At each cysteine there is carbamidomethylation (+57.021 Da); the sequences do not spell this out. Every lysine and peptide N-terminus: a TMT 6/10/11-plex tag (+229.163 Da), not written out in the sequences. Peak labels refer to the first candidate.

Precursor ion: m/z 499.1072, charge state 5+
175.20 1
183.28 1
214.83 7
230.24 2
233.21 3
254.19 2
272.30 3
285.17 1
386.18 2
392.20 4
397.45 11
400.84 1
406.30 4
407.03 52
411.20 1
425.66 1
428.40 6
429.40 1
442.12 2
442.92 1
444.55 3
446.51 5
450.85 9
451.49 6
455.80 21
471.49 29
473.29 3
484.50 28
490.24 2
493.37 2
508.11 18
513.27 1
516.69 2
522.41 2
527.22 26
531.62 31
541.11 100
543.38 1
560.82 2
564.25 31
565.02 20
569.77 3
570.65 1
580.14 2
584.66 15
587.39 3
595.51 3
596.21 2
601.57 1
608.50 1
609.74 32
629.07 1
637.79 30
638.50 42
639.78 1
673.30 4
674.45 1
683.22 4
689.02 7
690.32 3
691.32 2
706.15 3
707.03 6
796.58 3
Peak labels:
214.83: y(3) 2+ +RPR
690.32: y(5) +FD
450.85: y(7) 2+ +PI
508.11: y(8) 2+ +N
564.25: y(9) 2+ +I
637.79: y(10) 2+ +F
471.49: y(11) 3+ +H
484.50: b(5) 2+
541.11: b(6) 2+ +I
609.74: b(7) 2+ +H
531.62: b(10) 3+ +FIN
455.80: b(4) 2+ or b(8) 3+
691.32: y(5) isotope
Candidate peptides:
1. ILKPGIHFINPIFDRPR, probability 99%
Error: +0.1 ppm
Backbone bonds with an ion: 8 of 16
From protein: Band 7 domain-containing protein (PAPYR_3000, A0ABQ8UQP2)
Protein positions: 69-85
Protein's organism: Paratrimastix pyriformis
Measured neutral mass: 2490.500 Da

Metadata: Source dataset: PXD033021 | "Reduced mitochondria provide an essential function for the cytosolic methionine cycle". Source organism: Paratrimastix pyriformis. The sample: material: cells; tmt channels: differential centrifugation subcellular fractions (LOPIT). Enzymatic digestion was performed using trypsin. Fragment spectra were generated by CID and measured on Orbitrap Fusion. Fragment tolerance: 0.5 m/z.